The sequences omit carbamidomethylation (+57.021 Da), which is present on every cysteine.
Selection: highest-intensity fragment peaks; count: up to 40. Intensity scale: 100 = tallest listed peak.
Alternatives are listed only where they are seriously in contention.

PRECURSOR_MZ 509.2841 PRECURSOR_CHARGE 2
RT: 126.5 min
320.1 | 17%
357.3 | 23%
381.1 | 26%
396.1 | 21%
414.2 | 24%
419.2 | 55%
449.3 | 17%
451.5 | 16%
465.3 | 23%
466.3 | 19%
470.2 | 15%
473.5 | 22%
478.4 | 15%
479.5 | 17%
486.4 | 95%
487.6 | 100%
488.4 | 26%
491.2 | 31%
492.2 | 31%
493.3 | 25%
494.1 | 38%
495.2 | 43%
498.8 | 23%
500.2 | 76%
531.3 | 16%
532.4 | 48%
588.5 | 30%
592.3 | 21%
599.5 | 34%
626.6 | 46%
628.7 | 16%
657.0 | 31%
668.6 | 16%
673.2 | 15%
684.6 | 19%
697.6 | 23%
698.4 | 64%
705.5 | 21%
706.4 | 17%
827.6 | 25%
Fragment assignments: b2 320.1; y3 357.3; b3 419.2; y4 486.4; prec-H2O++ 500.2; b4 532.4; y5 599.5; y6 698.4; y7 827.6
Sequence: (+43.01)-FEVLEPLK
Confidence in the match: 90%
Alternative assignments: nothing close
Modified residues: carbamylation on the N-terminus
Elemental formula: C48H76N10O14
Precursor error: -0.6 ppm
Backbone bonds with an ion: 5 of 7
From protein: Agmatinase (speB, P70999)
Precursor neutral mass: 1016.554 Da
Order taken from the database: P6-K8

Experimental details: Sample from Bacillus subtilis subsp. subtilis str. 168. Recorded for this sample: strain: 168 trp+; material: cells; extract: Lys-C digest; method: LTQ Orbitrap Elite, CID. Peptide fragmentation: CID. The fragment scans are low resolution (about ±0.5 m/z).